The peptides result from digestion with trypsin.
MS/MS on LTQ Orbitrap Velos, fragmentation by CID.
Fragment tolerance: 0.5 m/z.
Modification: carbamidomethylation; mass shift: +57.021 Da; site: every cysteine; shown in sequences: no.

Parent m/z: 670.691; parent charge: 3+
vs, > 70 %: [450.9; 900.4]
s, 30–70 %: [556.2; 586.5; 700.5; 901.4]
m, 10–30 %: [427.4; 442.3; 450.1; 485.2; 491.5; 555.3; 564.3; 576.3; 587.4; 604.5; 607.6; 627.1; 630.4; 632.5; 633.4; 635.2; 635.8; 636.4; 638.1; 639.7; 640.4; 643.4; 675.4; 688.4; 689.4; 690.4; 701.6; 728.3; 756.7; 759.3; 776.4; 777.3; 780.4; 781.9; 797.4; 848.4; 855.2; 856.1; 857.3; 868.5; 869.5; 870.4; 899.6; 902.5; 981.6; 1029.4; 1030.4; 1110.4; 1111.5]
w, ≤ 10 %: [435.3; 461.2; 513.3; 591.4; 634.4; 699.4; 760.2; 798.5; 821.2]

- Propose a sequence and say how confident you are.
  AQQEVLQALEPQVDYLR(+10), high

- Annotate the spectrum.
  461.2 y3 +YLR(+10)
576.3 y4 +D
675.4 y5 +V
900.4 y7 +PQ
450.9 y7²⁺
1029.4 y8 +E
556.2 b5
797.4 b7 +LQ
868.5 b8 +A
491.5 b9²⁺ +L
604.5 b11²⁺ +EP
780.4 b7-NH3
798.5 b7 M+1
869.5 b8 M+1
901.4 y7 M+1

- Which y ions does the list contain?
  y3, y4, y5, y7 and y8.

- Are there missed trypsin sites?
  The peptide contains none.

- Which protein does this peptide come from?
  Microtubule-actin cross-linking factor 1, isoforms 1/2/3/4/5 (MACF1, Q9UPN3), residues 5059 to 5075.

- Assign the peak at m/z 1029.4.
  For m/z 1029.4, the assignment is y8: the last 8 residues (EPQVDYLR), charge 1+.